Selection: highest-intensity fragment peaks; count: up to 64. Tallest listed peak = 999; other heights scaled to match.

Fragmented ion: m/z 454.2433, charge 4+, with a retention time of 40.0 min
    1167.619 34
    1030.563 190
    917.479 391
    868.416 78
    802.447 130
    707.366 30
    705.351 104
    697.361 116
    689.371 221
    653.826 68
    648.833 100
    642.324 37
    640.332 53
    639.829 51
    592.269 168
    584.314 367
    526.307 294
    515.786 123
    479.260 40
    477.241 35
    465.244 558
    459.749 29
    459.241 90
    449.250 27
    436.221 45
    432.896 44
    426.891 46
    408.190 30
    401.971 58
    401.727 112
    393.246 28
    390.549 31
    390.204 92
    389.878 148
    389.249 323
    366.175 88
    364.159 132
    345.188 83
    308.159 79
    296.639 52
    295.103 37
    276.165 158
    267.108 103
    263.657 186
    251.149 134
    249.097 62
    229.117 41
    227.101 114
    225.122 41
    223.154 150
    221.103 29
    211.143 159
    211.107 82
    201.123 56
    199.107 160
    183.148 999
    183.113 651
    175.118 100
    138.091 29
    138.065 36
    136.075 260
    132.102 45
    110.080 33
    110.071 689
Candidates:
1. [Glu->pyro-Glu]-EVPIPEHIDIYHLTR | possible
Peak annotations: 175.118 (y1 +R) | 276.165 (y2 +T) | 389.249 (y3 +L) | 526.307 (y4 +H) | 263.657 (y4++) | 689.371 (y5 +Y) | 345.188 (y5++) | 802.447 (y6 +I) | 401.727 (y6++) | 917.479 (y7 +D) | 459.241 (y7++) | 1030.563 (y8 +I) | 515.786 (y8++) | 1167.619 (y9 +H) | 584.314 (y9++) | 389.878 (y9+++) | 648.833 (y10++ +E) | 432.896 (y10+++) | 697.361 (y11++ +P) | 465.244 (y11+++) | 211.107 (b2 +[Glu->pyro-Glu]-EV) | 308.159 (b3 +P) | 639.829 (y10-H2O++) | 183.113 (a2) | 183.148 (internal PI-CO) | 199.107 (internal PE-CO) | 201.123 (internal ID-CO) | 211.143 (internal PI) | 223.154 (internal HI-CO) | 227.101 (internal PE) | 229.117 (internal ID) | 249.097 (internal EH-H2O) | 251.149 (internal HI) | 267.108 (internal EH) | 364.159 (internal PEH) | 366.175 (internal HID) | 477.241 (internal IPEH) | 479.260 (internal HIDI) | 592.269 (internal PEHID) | 705.351 (internal PEHIDI) | 110.071 (Imm-H) | 136.075 (Imm-Y) | 640.332 (y10-H2O++ M+1)

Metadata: The biological material was derived from Homo sapiens. The sample: strain: A549; material: cell lysate immunoprecipitate; extract: anti-FLAG immunoprecipitation. Cleavage enzyme: trypsin. Setup: Orbitrap Exploris 480, HCD.